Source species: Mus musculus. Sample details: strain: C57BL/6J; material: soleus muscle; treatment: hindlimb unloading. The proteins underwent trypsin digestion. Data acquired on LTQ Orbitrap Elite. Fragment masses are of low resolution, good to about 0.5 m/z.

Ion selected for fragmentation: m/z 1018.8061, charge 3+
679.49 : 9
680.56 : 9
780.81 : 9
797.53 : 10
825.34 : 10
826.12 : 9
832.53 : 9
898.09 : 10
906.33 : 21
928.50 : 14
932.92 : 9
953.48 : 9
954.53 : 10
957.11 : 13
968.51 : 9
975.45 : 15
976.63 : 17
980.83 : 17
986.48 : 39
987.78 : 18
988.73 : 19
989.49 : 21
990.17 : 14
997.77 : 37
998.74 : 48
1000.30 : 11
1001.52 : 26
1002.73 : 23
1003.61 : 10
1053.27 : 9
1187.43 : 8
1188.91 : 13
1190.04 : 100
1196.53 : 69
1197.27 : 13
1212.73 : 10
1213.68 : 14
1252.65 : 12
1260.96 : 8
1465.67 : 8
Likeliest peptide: unidentified
Neutral mass: 3053.396 Da